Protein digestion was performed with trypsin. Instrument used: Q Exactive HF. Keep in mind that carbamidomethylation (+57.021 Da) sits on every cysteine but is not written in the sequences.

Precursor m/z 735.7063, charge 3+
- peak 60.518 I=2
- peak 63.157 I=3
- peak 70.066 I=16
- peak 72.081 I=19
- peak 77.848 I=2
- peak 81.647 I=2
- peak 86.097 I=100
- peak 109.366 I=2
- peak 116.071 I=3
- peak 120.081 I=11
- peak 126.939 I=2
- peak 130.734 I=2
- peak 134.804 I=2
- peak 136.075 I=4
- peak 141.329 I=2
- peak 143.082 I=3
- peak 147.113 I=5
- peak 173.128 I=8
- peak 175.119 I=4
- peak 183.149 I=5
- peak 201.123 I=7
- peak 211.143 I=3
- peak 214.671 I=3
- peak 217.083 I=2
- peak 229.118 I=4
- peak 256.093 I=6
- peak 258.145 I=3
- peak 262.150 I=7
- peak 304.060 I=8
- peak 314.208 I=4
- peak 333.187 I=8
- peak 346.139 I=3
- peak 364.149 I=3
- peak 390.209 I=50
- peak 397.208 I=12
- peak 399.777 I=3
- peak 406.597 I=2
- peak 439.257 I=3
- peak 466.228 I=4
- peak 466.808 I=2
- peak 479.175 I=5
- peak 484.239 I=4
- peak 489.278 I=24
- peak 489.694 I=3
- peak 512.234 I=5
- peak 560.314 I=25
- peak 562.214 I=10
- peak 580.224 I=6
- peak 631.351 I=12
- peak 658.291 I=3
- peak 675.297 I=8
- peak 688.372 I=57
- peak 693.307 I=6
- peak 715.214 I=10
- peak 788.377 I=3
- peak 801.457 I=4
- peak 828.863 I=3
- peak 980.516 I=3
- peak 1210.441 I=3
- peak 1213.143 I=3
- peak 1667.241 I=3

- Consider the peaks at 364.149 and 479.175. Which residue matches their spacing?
  The step is 115.026; aspartate (D) has residue mass 115.027 and matches it.

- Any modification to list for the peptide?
  No modifications to list.

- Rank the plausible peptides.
  ESFDTILDPLADSLGAAVGASR
How sure: near certain, 99%

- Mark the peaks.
  Imm-L/I at 86.097; y8 at 688.372; y4 at 390.209; y6 at 560.314; y5 at 489.278; Imm-V at 72.081; Imm-P at 70.066; y7 at 631.351; int DPLA at 397.208; Imm-F at 120.081; b5-18 at 562.214; b6-18 at 675.297; y3 at 333.187; int SL-28 at 173.128; y2 at 262.150; int SL at 201.123; b6 at 693.307; b5 at 580.224; int PL-28 at 183.149; b4 at 479.175; y9 at 801.457; y1 at 175.119; int PLADS at 484.239; int LD at 229.118; b3-18 at 346.139; b3 at 364.149; int ILDP at 439.257; int SLG at 258.145; b7-18 at 788.377; int PL at 211.143; int AA at 143.082; b2 at 217.083

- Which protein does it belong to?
  Probable electron transfer flavoprotein subunit alpha (CNAG_06806, J9VKA2), residues 239 to 260.